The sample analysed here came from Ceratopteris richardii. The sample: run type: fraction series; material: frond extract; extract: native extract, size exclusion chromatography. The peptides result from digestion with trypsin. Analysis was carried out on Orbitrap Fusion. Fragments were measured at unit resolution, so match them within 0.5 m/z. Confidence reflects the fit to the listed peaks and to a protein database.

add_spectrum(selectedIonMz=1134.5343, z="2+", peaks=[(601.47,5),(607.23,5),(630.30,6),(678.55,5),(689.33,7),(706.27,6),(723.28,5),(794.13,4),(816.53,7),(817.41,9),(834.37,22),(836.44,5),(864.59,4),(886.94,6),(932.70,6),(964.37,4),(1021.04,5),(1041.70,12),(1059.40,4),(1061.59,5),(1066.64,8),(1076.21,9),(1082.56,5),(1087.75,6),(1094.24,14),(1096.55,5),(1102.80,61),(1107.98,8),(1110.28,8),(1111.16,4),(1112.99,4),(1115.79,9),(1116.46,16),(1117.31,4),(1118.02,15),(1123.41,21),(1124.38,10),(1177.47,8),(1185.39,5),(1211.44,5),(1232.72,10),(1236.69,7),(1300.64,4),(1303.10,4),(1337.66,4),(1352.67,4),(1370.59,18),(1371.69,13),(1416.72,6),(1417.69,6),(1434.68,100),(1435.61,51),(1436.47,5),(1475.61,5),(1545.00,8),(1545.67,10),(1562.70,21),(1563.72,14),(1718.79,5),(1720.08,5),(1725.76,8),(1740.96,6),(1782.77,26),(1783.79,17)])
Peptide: MPSAVGYQPTLGTEM[Oxidation]GSLQER
Match confidence: very strong
Other contenders: -
PTMs: oxidation on M15 | Elemental formula: C95H154N26O34S2 | Mass error: -1.0 ppm | Share of listed intensity explained: 48% | Measured neutral mass: 2267.054 Da | Order taken from the database: M1-V5, G12-E14, G16-R21
Ions assigned: 689.33 is y6, 706.27 is b7, 817.41 is b8-NH3, 834.37 is b8, 836.44 is y7, 1123.41 is y10, 1124.38 is y10 isotope, 1236.69 is y11, 1337.66 is y12, 1416.72 is y13-H2O, 1434.68 is y13, 1435.61 is y13 isotope, 1545.67 is y14-NH3, 1562.70 is y14, 1563.72 is y14 isotope, 1725.76 is y15, 1782.77 is y16, 1783.79 is y16 isotope